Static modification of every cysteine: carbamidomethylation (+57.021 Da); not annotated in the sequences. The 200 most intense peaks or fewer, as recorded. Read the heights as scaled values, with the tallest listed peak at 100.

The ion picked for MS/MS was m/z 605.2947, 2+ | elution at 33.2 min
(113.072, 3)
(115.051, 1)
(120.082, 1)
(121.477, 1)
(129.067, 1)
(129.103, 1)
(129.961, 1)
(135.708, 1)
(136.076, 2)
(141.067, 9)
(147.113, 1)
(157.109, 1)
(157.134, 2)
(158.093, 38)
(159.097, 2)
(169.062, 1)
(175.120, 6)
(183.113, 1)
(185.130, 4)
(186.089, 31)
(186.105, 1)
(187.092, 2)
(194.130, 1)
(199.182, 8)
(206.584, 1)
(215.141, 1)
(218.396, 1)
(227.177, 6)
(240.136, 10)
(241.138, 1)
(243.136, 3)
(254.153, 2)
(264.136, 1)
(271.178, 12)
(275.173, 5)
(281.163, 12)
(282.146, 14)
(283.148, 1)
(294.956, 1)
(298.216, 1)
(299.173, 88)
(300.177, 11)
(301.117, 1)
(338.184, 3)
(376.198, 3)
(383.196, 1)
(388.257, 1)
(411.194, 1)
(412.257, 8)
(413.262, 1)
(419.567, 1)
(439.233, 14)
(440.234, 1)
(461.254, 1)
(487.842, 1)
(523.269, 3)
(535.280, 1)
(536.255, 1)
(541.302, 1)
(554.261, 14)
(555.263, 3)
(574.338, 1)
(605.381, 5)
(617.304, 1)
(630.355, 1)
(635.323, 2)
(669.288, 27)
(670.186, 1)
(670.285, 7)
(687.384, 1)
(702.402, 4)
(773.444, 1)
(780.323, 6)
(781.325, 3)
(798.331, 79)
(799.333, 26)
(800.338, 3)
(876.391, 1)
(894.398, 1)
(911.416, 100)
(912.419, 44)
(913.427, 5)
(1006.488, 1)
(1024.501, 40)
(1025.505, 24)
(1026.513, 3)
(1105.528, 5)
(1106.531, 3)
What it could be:
#1 NALLEDDTYR (almost certain, 99%)
PTMs: none
Calculated monoisotopic mass: 1208.5673 Da
Precursor mass error: +6.2 ppm
Protein: CMP-N-acetylneuraminate-beta-galactosamide-alpha-2,3-sialyltransferase 1 (ST3GAL1, Q11201)
Species: Homo sapiens
Assigned peaks:
136.076 → imm Y
157.109 → y1-H2O+
157.134 → internal AL-CO
158.093 → a2+
159.097 → a2+ isotope
169.062 → b2-NH3+
175.120 → y1+
185.130 → internal AL
186.089 → b2+
187.092 → b2+ isotope
199.182 → internal LL-CO
215.141 → internal LE-CO
227.177 → internal LL
243.136 → internal LE
271.178 → a3+
281.163 → b3-H2O+
282.146 → b3-NH3+
283.148 → b3-NH3+ isotope
298.216 → internal ALL
299.173 → b3+
300.177 → b3+ isotope
338.184 → y2+
412.257 → b4+
413.262 → b4+ isotope
439.233 → y3+
440.234 → y3+ isotope
536.255 → y4-H2O+
541.302 → b5+
554.261 → y4+
555.263 → y4+ isotope
669.288 → y5+
780.323 → y6-H2O+
781.325 → y6-H2O+ isotope
798.331 → y6+
799.333 → y6+ isotope
800.338 → y6+ 2nd isotope
894.398 → y7-NH3+
911.416 → y7+
912.419 → y7+ isotope
913.427 → y7+ 2nd isotope
1006.488 → y8-H2O+
1024.501 → y8+
1025.505 → y8+ isotope
1026.513 → y8+ 2nd isotope

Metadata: Species of origin: Homo sapiens. The fragments were produced by HCD.